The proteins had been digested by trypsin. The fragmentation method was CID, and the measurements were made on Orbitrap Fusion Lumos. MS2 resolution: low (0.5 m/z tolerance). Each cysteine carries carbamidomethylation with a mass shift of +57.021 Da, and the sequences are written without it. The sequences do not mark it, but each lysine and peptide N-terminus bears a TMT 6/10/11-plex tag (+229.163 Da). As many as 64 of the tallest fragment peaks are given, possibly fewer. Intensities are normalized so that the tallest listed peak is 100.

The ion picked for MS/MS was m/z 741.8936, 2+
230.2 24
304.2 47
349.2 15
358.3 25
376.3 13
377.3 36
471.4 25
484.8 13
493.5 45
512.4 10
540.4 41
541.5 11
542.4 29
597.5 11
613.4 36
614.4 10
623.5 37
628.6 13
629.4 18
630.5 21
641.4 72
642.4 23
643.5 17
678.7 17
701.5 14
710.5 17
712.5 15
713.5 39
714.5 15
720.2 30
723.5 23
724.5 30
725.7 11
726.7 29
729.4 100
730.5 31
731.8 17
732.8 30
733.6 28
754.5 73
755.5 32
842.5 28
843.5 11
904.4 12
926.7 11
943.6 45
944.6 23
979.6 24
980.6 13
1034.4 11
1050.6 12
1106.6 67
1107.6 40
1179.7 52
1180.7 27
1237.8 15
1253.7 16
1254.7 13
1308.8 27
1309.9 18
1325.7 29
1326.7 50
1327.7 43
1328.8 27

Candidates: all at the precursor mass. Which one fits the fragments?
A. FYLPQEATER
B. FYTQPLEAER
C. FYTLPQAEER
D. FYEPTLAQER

C.

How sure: 0.99
Fragment ions:
mz,ion
304.2,y2
729.4,y6
842.5,y7
943.6,y8
1106.6,y9
377.3,b1
540.4,b2
641.4,b3
754.5,b4
979.6,b6
1050.6,b7
1179.7,b8
1308.8,b9
623.5,b3-H2O
349.2,a1
512.4,a2
613.4,a3
732.8,parent-H2O 2+
541.5,b2 isotope
642.4,b3 isotope
730.5,y6 isotope
755.5,b4 isotope
843.5,y7 isotope
944.6,y8 isotope
980.6,b6 isotope
1107.6,y9 isotope
1180.7,b8 isotope
1309.9,b9 isotope